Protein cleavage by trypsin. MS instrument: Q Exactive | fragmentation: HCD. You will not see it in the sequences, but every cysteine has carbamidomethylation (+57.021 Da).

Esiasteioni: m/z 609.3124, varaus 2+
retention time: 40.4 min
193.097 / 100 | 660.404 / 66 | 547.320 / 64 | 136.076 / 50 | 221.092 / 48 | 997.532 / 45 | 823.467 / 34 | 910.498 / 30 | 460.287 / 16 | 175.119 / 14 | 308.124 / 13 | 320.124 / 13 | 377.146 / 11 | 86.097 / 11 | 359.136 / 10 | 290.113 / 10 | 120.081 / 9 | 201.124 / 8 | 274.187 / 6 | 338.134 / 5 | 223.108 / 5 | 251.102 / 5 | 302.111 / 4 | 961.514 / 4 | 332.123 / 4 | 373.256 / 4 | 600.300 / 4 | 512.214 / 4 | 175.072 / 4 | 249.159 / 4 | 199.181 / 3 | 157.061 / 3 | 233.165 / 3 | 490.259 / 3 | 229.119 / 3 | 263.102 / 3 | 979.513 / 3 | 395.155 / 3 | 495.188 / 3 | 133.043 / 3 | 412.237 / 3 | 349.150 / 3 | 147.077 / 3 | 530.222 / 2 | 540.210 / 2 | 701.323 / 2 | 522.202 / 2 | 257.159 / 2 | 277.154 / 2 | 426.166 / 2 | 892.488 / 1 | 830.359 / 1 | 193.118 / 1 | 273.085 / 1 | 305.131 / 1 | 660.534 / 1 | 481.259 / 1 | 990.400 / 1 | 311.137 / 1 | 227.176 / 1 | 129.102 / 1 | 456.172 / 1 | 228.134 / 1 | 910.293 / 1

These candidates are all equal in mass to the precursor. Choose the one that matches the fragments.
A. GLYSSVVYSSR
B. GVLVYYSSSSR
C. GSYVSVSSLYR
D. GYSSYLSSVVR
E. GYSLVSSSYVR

Option D. b and y ions matched to peaks: 1 for A, 1 for B, 3 for C, 13 for D and 6 for E.

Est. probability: 99%
Fragment ions:
  86.097 Imm-L/I
  136.076 Imm-Y
  147.077 internal SS-CO
  157.061 internal SS-H2O
  175.072 internal SS
  175.119 y1+
  193.097 a2+
  201.124 internal LS
  221.092 b2+
  223.108 internal YS-CO
  249.159 internal YL-CO
  251.102 internal YS
  257.159 y2-NH3+
  274.187 y2+
  277.154 internal YL
  290.113 b3-H2O+
  308.124 b3+
  320.124 internal YSS-H2O
  338.134 internal YSS
  373.256 y3+
  377.146 b4-H2O+
  395.155 b4+
  412.237 y7++
  460.287 y4+
  490.259 y9-H2O++
  540.210 b5-H2O+
  547.320 y5+
  600.300 p-H2O++
  660.404 y6+
  823.467 y7+
  892.488 y8-H2O+
  910.498 y8+
  979.513 y9-H2O+
  997.532 y9+